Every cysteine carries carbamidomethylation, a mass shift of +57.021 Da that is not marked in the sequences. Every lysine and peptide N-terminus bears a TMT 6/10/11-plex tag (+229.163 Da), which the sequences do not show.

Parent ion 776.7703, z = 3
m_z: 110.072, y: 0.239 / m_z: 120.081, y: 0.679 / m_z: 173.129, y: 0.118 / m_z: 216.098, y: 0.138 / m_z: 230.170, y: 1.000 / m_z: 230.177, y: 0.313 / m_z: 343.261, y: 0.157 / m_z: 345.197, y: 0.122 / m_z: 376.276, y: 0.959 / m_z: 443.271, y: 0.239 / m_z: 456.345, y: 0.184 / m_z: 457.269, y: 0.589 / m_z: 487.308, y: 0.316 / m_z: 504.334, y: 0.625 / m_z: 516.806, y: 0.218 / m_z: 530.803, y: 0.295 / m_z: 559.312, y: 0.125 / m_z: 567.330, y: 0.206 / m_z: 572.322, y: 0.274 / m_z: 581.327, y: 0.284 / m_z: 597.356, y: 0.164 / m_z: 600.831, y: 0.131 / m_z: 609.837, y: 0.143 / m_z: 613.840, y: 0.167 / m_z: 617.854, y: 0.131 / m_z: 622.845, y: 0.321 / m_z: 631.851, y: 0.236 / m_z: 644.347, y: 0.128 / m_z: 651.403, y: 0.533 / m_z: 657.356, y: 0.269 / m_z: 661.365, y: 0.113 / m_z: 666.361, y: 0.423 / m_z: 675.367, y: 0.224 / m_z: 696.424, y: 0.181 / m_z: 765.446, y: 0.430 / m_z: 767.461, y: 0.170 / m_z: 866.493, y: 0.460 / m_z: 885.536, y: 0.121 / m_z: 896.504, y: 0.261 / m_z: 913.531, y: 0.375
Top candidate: DRLVAEFTTSLTNFQK, probability 0.99
Modified residues: only the fixed ones; Formula: C99[13C]8H172N24[15N]2O31; Precursor mass error: -0.0 ppm; Explained intensity: 76%; Protein match: Syntaxin-7 (STX7, O15400); Residues: 91-106; Protein's organism: Homo sapiens; Observed mass: 2327.289 Da; Stretches of unproven order: R2-E6
Peak annotations:
  376.276 y1
  504.334 y2
  651.403 y3
  765.446 y4
  866.493 y5
  345.197 b1
  913.531 b6
  457.269 b6(2+)
  530.803 b7(2+)
  581.327 b8(2+)
  631.851 b9(2+)
  675.367 b10(2+)
  487.308 y2-17
  597.356 b3-17
  696.424 b4-17
  767.461 b5-17
  896.504 b6-17
  572.322 b8-18(2+)
  622.845 b9-18(2+)
  666.361 b10-18(2+)
  885.536 a6
  216.098 internal TN
  120.081 imm. F
  230.170 whole tag

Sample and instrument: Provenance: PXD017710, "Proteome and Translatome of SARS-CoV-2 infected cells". Source organism: Homo sapiens. The sample: run type: fraction series; material: cells; fraction: 7. Protease used: trypsin. The fragmentation method was HCD, and the measurements were made on Q Exactive HF.